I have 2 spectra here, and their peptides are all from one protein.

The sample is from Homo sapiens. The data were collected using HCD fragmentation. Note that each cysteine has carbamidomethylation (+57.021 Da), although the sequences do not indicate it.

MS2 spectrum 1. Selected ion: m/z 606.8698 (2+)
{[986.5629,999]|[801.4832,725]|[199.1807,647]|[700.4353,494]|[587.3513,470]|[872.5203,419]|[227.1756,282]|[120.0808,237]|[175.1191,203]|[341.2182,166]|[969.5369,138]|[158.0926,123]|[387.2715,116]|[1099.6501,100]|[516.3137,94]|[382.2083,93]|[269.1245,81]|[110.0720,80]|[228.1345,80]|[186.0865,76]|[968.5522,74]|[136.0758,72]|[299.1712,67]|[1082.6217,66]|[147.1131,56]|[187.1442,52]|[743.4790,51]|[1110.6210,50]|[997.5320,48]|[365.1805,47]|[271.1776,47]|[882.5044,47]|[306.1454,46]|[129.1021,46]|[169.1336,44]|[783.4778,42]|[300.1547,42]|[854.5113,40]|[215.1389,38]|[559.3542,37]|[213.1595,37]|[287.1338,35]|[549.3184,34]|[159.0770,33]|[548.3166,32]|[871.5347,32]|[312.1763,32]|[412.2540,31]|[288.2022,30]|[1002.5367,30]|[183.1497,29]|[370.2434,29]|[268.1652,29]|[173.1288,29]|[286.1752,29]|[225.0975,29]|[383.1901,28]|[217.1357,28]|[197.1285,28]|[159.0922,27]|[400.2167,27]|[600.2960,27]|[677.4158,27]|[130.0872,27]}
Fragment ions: {"y(1) +R": 175.1191, "y(2) +L": 288.2022, "y(3) +V": 387.2715, "y(4) +E": 516.3137, "y(5) +A": 587.3513, "y(6) +I": 700.4353, "y(7) +T": 801.4832, "y(8) +A": 872.5203, "y(9) +N": 986.5629, "y(10) +L": 1099.6501, "b(2) +LL": 227.1756, "b(3) +N": 341.2182, "b(4) +A": 412.2540, "y(1)-NH3": 158.0926, "y(2)-NH3": 271.1776, "y(3)-NH3": 370.2434, "y(7)-H2O": 783.4778, "y(8)-H2O": 854.5113, "y(9)-H2O": 968.5522, "y(9)-NH3": 969.5369, "y(10)-NH3": 1082.6217, "a(2)": 199.1807, "int. NA": 186.0865, "int. TI-CO": 187.1442, "int. TI-H2O": 197.1285, "int. VL": 213.1595, "int. TI": 215.1389, "int. LN": 228.1345, "int. ATI-H2O": 268.1652, "int. NAT-H2O": 269.1245, "int. ATI": 286.1752, "int. NAT": 287.1338, "int. LNA": 299.1712, "int. AEV": 300.1547, "int. LNAT": 400.2167}
Peptide: LLNATIAEVLR
Certainty: secure, 99%
Not ruled out: none

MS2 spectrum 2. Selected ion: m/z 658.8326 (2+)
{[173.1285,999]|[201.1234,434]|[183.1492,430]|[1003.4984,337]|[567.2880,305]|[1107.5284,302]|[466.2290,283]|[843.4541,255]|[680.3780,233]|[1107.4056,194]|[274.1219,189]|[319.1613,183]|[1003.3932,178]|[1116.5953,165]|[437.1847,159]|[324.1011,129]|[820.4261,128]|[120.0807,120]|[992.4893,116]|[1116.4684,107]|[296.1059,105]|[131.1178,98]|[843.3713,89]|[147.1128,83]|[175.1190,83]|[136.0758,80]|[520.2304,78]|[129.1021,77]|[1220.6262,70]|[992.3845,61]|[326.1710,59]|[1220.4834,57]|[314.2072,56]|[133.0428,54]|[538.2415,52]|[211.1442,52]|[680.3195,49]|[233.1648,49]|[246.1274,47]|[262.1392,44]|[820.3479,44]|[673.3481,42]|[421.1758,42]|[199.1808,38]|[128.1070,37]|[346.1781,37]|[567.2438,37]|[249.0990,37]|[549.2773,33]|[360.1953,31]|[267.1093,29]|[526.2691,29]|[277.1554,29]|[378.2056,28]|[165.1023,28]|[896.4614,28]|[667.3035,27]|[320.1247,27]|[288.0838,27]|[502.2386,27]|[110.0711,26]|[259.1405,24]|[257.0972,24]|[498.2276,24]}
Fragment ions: {"y(1) +K": 147.1128, "y(2) +D": 262.1392, "y(3) +G": 319.1613, "y(4) +F": 466.2290, "b(2) +SI": 201.1234, "b(3) +I": 314.2072, "y(1)-H2O": 129.1021, "a(2)": 173.1285, "int. FGD": 320.1247, "int. YLT": 378.2056, "int. ICY": 437.1847, "imm(F)": 120.0807, "imm(C(cam))": 133.0428, "imm(Y)": 136.0758}
Peptide: SIICYLTFGDK
Certainty: secure, 99%
Not ruled out: none

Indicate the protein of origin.
Steroid 21-hydroxylase (CYP21A2, P08686).

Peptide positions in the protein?
SIICYLTFGDK (171-181), LLNATIAEVLR (345-355).

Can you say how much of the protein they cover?
Sequence coverage: 22/495 residues, 4%.